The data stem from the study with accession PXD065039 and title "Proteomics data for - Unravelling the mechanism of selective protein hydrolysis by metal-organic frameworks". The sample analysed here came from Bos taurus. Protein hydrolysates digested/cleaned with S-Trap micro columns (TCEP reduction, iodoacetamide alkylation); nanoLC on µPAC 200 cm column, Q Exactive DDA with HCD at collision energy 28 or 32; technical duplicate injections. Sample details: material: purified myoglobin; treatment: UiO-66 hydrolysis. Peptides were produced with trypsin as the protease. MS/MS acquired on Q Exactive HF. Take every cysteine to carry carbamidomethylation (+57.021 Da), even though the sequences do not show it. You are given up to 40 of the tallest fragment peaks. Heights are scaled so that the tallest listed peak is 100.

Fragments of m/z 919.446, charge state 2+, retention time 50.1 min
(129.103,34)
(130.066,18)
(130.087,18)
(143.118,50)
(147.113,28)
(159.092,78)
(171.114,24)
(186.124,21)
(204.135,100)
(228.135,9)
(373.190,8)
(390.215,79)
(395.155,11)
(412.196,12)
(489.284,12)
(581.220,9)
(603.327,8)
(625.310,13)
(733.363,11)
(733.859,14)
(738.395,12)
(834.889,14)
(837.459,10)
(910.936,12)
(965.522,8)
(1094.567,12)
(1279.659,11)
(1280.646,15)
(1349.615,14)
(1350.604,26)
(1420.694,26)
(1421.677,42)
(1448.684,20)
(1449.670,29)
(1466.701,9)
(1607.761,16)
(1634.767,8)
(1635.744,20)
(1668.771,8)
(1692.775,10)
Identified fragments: none made
Rank 1: not identified
Observed mass: 1836.877 Da